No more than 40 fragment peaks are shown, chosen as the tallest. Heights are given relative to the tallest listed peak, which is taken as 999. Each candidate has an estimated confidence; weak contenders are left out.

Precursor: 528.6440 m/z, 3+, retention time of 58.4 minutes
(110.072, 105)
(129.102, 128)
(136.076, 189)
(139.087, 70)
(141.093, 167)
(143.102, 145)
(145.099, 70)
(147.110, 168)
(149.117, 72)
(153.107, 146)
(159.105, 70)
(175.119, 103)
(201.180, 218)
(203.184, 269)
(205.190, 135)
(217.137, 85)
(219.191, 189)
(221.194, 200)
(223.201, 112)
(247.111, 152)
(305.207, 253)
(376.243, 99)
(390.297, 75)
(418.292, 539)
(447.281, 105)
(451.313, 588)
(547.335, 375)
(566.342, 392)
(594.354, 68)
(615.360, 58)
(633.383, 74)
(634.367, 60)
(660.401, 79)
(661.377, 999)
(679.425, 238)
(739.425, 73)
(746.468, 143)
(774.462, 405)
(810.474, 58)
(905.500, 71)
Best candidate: [iTRAQ8plex]-LENLMLDK[iTRAQ8plex]
Confidence in the match: secure, 99%
Runners-up: -
Mods: an iTRAQ 8-plex tag on the N-terminus and an iTRAQ 8-plex tag on K8
Molecular formula: C56[13C]14H122N16[15N]2O20S
Calculated monoisotopic mass: 1582.9214 Da
Share of listed intensity explained: 52%
Protein: non-specific serine/threonine protein kinase (AKT2, A0A0B8RZS0)
Position in protein: 278-285
Precursor neutral mass: 1582.910 Da
Order not fixed by the main ion series: none
Labelled peaks:
ion	m/z
a1	390.30
b1	418.29
y1	451.31
b2	547.34
y2	566.34
a3	633.38
b3	661.38
y3	679.43
a4	746.47
b4	774.46
y4	810.47
b5	905.50

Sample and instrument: The specimen is from Sus scrofa domesticus. Sample details: run type: fraction series; strain: Duroc x Landrace x Large White crossbred; material: longissimus dorsi skeletal muscle; multiplexed diets: control (1.31% lysine), lysine deficiency (0.83% lysine), lysine rescue, pooled reference; fraction: 14. Enzyme: trypsin. Note that the data were acquired on Orbitrap Fusion with HCD fragmentation.